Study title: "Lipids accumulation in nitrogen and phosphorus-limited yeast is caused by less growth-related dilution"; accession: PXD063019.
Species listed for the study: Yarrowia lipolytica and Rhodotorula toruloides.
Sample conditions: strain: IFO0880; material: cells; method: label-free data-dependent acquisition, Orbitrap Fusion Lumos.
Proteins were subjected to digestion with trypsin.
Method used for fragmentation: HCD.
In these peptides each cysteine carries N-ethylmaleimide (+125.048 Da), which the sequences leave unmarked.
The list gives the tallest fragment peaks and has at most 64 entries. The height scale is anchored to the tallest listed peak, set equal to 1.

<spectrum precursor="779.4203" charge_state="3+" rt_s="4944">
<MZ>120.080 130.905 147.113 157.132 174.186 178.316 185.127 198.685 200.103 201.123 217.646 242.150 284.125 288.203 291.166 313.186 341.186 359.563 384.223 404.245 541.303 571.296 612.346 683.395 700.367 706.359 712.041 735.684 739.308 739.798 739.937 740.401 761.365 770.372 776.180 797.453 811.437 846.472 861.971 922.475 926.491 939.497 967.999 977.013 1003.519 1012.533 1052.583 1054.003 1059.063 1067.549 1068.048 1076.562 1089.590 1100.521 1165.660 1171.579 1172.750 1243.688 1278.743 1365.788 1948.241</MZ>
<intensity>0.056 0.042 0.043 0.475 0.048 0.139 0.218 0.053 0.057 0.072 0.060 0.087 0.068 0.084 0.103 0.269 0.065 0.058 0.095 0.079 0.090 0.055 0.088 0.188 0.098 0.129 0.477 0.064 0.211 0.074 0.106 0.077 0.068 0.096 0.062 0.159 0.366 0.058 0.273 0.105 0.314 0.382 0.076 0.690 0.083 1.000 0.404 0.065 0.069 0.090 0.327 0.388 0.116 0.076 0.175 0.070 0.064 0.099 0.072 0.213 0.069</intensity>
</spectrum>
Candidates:
1. ALQATEEDISLLLQAQAHIGSK (near certain, 99%)
Modified residues: none
Molecular formula: C101H170N28O35
Calculated monoisotopic mass: 2335.2383 Da
Precursor mass error: +0.3 ppm
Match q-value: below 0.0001
Measured neutral mass: 2335.239 Da
Order taken from the database: A1-L2, G20-S21
Fragment ions: 147.113 y1; 157.132 a2; 185.127 b2; 200.103 QA internal; 201.123 IS internal; 242.150 LQ internal; 291.166 y3; 313.186 b3; 384.223 b4; 404.245 y4; 541.303 y5; 612.346 y6; 683.395 y13++; 739.937 y14++; 740.401 y7; 797.453 y15++; 811.437 y8; 861.971 y16++; 922.475 y9-NH3; 926.491 y17++; 939.497 y9; 967.999 y18-H2O++; 977.013 y18++; 1003.519 y19-H2O++; 1012.533 y19++; 1052.583 y10; 1067.549 y20-H2O++; 1068.048 y20-NH3++; 1076.562 y20++; 1165.660 y11; 1171.579 b11; 1278.743 y12; 1365.788 y13